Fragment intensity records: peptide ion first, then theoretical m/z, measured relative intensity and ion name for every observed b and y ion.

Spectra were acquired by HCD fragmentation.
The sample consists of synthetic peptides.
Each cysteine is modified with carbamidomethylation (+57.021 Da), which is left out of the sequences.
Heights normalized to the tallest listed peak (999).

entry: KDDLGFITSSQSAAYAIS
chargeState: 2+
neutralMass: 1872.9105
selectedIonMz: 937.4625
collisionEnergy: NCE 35
mz: [106.05, 219.13, 244.13, 359.16, 472.24, 529.26, 640.31, 675.83, 676.33, 711.35, 789.41, 890.46, 977.49, 1064.53, 1192.58, 1421.69]
intensity: [64, 564, 322, 274, 338, 161, 322, 274, 999, 274, 982, 403, 209, 242, 161, 354]
annotation: ["y1", "y2", "b2", "b3", "b4", "b5", "b12^2", "b13^2", "b6", "b14^2", "b7", "b8", "b9", "b10", "b11", "b14"]

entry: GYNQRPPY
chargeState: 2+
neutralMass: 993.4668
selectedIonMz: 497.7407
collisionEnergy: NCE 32
mz: [182.08, 221.09, 279.13, 335.14, 358.68, 376.19, 407.20, 463.19, 532.29, 619.29, 660.35, 716.35, 774.39]
intensity: [999, 310, 320, 100, 130, 839, 30, 50, 490, 230, 430, 50, 649]
annotation: ["y1", "b2", "y2", "b3", "b6^2", "y3", "b7^2", "b4", "y4", "b5", "y5", "b6", "y6"]

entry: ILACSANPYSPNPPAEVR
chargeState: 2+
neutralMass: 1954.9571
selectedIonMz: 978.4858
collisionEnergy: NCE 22
mz: [175.12, 227.18, 274.19, 298.21, 403.23, 458.24, 474.27, 545.28, 571.32, 613.81, 616.31, 668.37, 670.83, 730.36, 782.42, 827.41, 829.88, 865.40, 879.47, 921.94, 966.50, 990.47, 1077.50, 1129.56, 1226.62, 1288.60, 1340.66, 1385.65, 1411.70, 1482.70, 1498.73, 1553.74, 1658.76, 1682.78, 1729.80, 1781.85]
intensity: [130, 40, 120, 40, 100, 70, 20, 50, 110, 20, 170, 839, 20, 549, 40, 40, 120, 170, 999, 20, 420, 160, 260, 60, 899, 240, 220, 20, 60, 30, 60, 20, 20, 10, 10, 20]
annotation: ["y1", "b2", "y2", "b3", "y3", "b4", "y4", "b5", "y5", "y11^2", "b6", "y6", "y12^2", "b7", "y7", "b8", "y15^2", "y16^2", "y8", "y17^2", "y9", "b9", "b10", "y10", "y11", "b12", "y12", "b13", "y13", "b14", "y14", "b15", "y15", "b16", "y16", "b17"]

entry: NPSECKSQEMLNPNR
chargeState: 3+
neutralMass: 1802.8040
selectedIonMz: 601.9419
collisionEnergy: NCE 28
mz: [175.12, 193.61, 212.10, 250.63, 299.14, 307.17, 372.69, 386.21, 428.18, 500.26, 530.72, 608.81, 613.34, 652.78, 688.82, 744.38, 753.35, 796.86, 845.39, 873.42, 1001.48, 1060.44, 1088.52, 1191.48]
intensity: [91, 65, 234, 52, 26, 52, 52, 895, 26, 999, 78, 91, 701, 52, 324, 454, 259, 675, 143, 273, 65, 52, 130, 26]
annotation: ["y1", "y3^2", "b2", "y4^2", "b3", "y5^2", "y6^2", "y3", "b4", "y4", "b9^2", "y10^2", "y5", "b11^2", "y11^2", "y6", "y12^2", "y13^2", "y14^2", "y7", "y8", "b9", "y9", "b10"]

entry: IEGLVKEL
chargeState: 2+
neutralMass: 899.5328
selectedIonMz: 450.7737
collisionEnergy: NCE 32
mz: [132.10, 243.13, 261.14, 300.16, 389.24, 413.24, 488.31, 640.40, 658.41, 769.45, 787.46]
intensity: [120, 819, 40, 579, 999, 40, 300, 60, 619, 240, 430]
annotation: ["y1", "b2", "y2", "b3", "y3", "b4", "y4", "b6", "y6", "b7", "y7"]

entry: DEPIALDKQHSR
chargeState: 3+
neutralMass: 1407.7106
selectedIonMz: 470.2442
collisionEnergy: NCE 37
mz: [175.12, 200.11, 245.08, 262.15, 328.19, 342.13, 385.70, 399.21, 442.24, 477.76, 527.27, 534.30, 582.83, 639.33, 655.36, 770.39, 883.47, 954.51, 1067.60]
intensity: [370, 50, 270, 240, 220, 20, 260, 480, 350, 999, 430, 350, 190, 10, 430, 460, 230, 430, 60]
annotation: ["y1", "y3^2", "b2", "y2", "y5^2", "b3", "y6^2", "y3", "y7^2", "y8^2", "y4", "y9^2", "y10^2", "b6", "y5", "y6", "y7", "y8", "y9"]

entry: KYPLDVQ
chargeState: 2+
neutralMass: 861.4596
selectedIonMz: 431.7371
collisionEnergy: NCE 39
mz: [147.08, 246.14, 292.17, 389.22, 502.30, 571.31, 617.33]
intensity: [999, 98, 130, 54, 54, 22, 130]
annotation: ["y1", "y2", "b2", "b3", "b4", "y5", "b5"]

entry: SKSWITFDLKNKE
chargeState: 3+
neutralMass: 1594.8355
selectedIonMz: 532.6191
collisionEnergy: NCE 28
mz: [148.06, 216.13, 276.16, 303.17, 316.19, 352.19, 373.71, 390.20, 447.24, 489.25, 497.76, 518.29, 554.31, 602.33, 631.38, 647.35, 690.86, 703.38, 724.90, 746.40, 893.47, 965.47, 994.52, 1107.60]
intensity: [200, 390, 40, 70, 400, 50, 40, 90, 90, 90, 130, 140, 180, 80, 80, 180, 999, 60, 70, 170, 140, 90, 180, 70]
annotation: ["y1", "b2", "y2", "b3", "y5^2", "b6^2", "y6^2", "y3", "y7^2", "b4", "y8^2", "y4", "y9^2", "b5", "y5", "y10^2", "y11^2", "b6", "b12^2", "y6", "y7", "b8", "y8", "y9"]

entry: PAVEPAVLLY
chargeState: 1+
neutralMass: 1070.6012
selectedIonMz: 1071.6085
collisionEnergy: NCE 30
mz: [169.10, 268.17, 295.17, 397.21, 408.25, 494.26, 507.32, 565.30, 664.37, 675.41, 777.45, 804.45, 890.53]
intensity: [340, 729, 30, 999, 20, 70, 30, 340, 430, 200, 370, 20, 120]
annotation: ["b2", "b3", "y2", "b4", "y3", "b5", "y4", "b6", "b7", "y6", "b8", "y7", "b9"]

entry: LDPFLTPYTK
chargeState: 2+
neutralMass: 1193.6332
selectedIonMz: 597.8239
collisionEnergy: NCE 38
mz: [147.11, 229.12, 248.16, 326.17, 411.22, 473.24, 483.77, 508.28, 609.32, 722.41, 869.48, 966.53]
intensity: [150, 100, 290, 20, 90, 20, 110, 999, 320, 350, 380, 110]
annotation: ["y1", "b2", "y2", "b3", "y3", "b4", "y8^2", "y4", "y5", "y6", "y7", "y8"]

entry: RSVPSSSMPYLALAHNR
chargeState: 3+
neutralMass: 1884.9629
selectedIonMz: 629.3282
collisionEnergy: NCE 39
mz: [175.12, 213.61, 289.16, 343.21, 426.22, 497.26, 610.34, 614.33, 681.38, 701.36, 794.46, 832.40, 957.53, 1054.58, 1092.51]
intensity: [999, 100, 80, 160, 230, 460, 380, 190, 729, 599, 440, 589, 190, 400, 250]
annotation: ["y1", "y3^2", "y2", "b3", "y3", "y4", "y5", "b6", "y6", "b7", "y7", "b8", "y8", "y9", "b10"]

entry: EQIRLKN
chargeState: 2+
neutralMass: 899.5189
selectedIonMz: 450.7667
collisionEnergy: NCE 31
mz: [133.06, 258.11, 261.16, 374.24, 384.74, 386.25, 527.29, 530.34, 640.38, 643.42, 768.47, 771.48]
intensity: [899, 320, 160, 70, 360, 110, 180, 579, 180, 999, 829, 120]
annotation: ["y1", "b2", "y2", "y3", "b6^2", "y6^2", "b4", "y4", "b5", "y5", "b6", "y6"]